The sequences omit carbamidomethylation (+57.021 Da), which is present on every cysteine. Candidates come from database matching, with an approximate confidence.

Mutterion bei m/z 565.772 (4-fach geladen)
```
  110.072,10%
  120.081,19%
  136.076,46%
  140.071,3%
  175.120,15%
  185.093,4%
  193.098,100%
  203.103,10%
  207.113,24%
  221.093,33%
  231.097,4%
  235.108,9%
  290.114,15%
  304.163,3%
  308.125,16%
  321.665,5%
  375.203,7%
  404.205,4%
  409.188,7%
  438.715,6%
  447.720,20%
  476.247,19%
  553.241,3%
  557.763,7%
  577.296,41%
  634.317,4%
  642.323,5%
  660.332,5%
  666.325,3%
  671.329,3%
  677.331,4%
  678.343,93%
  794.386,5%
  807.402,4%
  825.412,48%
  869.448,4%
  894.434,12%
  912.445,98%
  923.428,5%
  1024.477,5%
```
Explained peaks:
175.120 → y1
553.241 → y4
666.325 → y5
794.386 → y6
923.428 → y7
1024.477 → y8
894.434 → y15(2+)
634.317 → y16(3+)
677.331 → y17(3+)
231.097 → b2
203.103 → a2
110.072 → imm(H)
Proposed peptide: TEELNREVAGHTEQLQM[Dioxidation]SR, 0.40
Observed mass: 2259.059 Da

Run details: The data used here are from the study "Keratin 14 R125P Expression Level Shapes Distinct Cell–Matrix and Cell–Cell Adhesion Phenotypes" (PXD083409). The sample comes from Homo sapiens. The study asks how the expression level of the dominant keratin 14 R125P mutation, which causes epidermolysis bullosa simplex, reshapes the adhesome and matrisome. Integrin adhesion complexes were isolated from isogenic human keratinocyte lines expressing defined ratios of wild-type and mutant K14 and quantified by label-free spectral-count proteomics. Experimental condition: material: integrin adhesion complexes from keratinocytes; time: 72 h culture; extract: DTBP-crosslinked integrin adhesion complex isolation, in-gel trypsin digestion. Enzyme used for proteolysis: trypsin. Instrument | Q Exactive HF.